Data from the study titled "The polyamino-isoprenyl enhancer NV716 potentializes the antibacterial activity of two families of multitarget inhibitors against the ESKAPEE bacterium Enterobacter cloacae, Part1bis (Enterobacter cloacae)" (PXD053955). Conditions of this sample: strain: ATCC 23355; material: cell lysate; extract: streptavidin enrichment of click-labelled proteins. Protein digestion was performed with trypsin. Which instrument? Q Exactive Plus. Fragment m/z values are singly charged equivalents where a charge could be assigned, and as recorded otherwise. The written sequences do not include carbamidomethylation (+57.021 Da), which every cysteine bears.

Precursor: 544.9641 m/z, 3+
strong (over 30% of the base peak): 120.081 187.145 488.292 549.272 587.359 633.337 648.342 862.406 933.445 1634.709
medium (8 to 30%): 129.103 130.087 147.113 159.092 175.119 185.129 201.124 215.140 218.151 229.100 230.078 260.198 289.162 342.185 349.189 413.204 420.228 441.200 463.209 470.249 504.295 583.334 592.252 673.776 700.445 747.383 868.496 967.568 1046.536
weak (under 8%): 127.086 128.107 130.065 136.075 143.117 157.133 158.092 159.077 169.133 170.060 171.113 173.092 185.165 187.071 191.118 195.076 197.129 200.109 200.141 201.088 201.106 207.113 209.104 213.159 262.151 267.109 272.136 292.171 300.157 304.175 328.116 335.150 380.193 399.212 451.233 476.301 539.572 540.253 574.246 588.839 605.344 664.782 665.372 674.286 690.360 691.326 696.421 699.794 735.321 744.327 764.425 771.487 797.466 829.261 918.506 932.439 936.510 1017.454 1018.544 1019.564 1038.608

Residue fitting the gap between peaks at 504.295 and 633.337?
Gap of 129.042 observed, consistent with residue mass 129.043 for glutamate (E).

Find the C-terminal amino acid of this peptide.
Residue: lysine (K).

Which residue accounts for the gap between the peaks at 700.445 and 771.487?
The gap is 71.042, which matches alanine (A), residue mass 71.037.

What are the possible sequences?
- RFSLEGGDALVPMLK, confident, 99%

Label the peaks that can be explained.
immonium F 120.081
y1-H2O 129.103
y1-NH3 130.087
y1 147.113
int. GGD 230.078
y2 260.198
int. LEG 300.157
b2 304.175
int. PML 342.185
a4 476.301
y4 488.292
b4 504.295
y5 587.359
a5 605.344
b5 633.337
b6 690.360
y6 700.445
b7 747.383
y7 771.487
b8 862.406
y8-H2O 868.496
b9 933.445
b10 1046.536

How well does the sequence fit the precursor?
The deviation from the calculated m/z of 544.9641 is 0.0 ppm.

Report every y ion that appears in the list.
y1, y2, y4, y5, y6 and y7.